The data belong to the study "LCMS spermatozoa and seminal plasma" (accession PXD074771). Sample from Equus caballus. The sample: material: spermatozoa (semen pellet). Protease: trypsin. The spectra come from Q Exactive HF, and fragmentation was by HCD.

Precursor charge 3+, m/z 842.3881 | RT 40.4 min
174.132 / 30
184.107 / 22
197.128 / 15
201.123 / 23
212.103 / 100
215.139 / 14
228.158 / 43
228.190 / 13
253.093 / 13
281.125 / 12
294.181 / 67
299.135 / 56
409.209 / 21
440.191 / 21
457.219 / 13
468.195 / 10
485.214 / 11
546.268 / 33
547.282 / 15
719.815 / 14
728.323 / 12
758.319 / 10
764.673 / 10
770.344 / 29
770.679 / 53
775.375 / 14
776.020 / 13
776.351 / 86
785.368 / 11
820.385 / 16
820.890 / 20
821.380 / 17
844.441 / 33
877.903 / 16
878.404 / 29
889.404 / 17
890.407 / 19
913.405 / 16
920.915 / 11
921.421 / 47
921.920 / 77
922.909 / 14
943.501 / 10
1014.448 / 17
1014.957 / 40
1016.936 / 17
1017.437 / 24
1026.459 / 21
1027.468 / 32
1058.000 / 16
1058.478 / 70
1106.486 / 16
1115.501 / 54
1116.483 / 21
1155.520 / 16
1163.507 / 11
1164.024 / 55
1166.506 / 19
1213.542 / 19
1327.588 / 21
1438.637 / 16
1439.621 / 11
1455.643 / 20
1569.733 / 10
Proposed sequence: SIPNSWSDAIQNWHDEVHDFK [90%]
Calculated mass: 2524.1408 Da
Intensity explained: 14%
Bonds covered: 7 of 20
Precursor neutral mass: 2524.142 Da
Specificity: one end was not made by the enzyme
Fragment assignments:
174.132 / 30 "unknown"
184.107 / 22 "unknown"
197.128 / 15 "unknown"
201.123 / 23 "b2"
212.103 / 100 "unknown"
215.139 / 14 "unknown"
228.158 / 43 "unknown"
228.190 / 13 "unknown"
253.093 / 13 "unknown"
281.125 / 12 "unknown"
294.181 / 67 "y2"
299.135 / 56 "unknown"
409.209 / 21 "y3"
440.191 / 21 "unknown"
457.219 / 13 "unknown"
468.195 / 10 "unknown"
485.214 / 11 "unknown"
546.268 / 33 "y4"
547.282 / 15 "unknown"
719.815 / 14 "unknown"
728.323 / 12 "unknown"
758.319 / 10 "unknown"
764.673 / 10 "unknown"
770.344 / 29 "unknown"
770.679 / 53 "unknown"
775.375 / 14 "unknown"
776.020 / 13 "unknown"
776.351 / 86 "unknown"
785.368 / 11 "unknown"
820.385 / 16 "unknown"
820.890 / 20 "unknown"
821.380 / 17 "unknown"
844.441 / 33 "unknown"
877.903 / 16 "unknown"
878.404 / 29 "unknown"
889.404 / 17 "y7"
890.407 / 19 "y7 isotope"
913.405 / 16 "unknown"
920.915 / 11 "y15^2+"
921.421 / 47 "unknown"
921.920 / 77 "unknown"
922.909 / 14 "unknown"
943.501 / 10 "unknown"
1014.448 / 17 "unknown"
1014.957 / 40 "unknown"
1016.936 / 17 "unknown"
1017.437 / 24 "unknown"
1026.459 / 21 "y8"
1027.468 / 32 "unknown"
1058.000 / 16 "unknown"
1058.478 / 70 "unknown"
1106.486 / 16 "unknown"
1115.501 / 54 "unknown"
1116.483 / 21 "b19^2+"
1155.520 / 16 "unknown"
1163.507 / 11 "unknown"
1164.024 / 55 "unknown"
1166.506 / 19 "unknown"
1213.542 / 19 "unknown"
1327.588 / 21 "unknown"
1438.637 / 16 "unknown"
1439.621 / 11 "unknown"
1455.643 / 20 "unknown"
1569.733 / 10 "unknown"